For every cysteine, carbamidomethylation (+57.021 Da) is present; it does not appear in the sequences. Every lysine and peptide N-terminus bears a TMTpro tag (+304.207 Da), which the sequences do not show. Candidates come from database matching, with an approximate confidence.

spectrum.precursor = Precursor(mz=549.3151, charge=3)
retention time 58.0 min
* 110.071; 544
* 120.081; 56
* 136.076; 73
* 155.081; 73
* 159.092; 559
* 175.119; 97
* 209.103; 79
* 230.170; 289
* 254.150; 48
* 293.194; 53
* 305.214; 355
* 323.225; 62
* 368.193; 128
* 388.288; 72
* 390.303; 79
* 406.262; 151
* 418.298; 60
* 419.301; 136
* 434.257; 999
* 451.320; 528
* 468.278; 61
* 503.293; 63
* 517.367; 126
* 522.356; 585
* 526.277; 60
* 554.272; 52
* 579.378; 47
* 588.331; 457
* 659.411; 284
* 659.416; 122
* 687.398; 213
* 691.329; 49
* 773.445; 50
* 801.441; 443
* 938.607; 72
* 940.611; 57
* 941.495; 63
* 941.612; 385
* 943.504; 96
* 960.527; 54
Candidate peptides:
1. EPGVNWHAK 99%
PTMs: only the fixed ones
Elemental formula: C63[13C]14H118N16[15N]4O19
Theoretical neutral mass: 1644.9233 Da
Mass error: +0.1 ppm
Matched intensity: 70%
Protein: Opioid growth factor receptor (Ogfr, Q99PG2)
Species: Mus musculus
Measured neutral mass: 1644.923 Da
Order not fixed by the main ion series: P2-G3
Annotation: 110.071: imm. H, 155.081: PG internal, 159.092: imm. W, 209.103: HA internal, 254.150: PGV internal, 305.214: whole tag, 368.193: PGVN internal, 406.262: a1, 434.257: b1, 451.320: y1, 522.356: y2, 554.272: PGVNW internal, 588.331: b3, 659.416: y3, 687.398: b4, 691.329: PGVNWH internal, 773.445: a5, 801.441: b5

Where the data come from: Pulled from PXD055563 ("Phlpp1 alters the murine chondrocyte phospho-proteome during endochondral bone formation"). The sample was prepared from Mus musculus. Enzymatic digestion was performed using trypsin. The spectra were recorded on Orbitrap Fusion Lumos.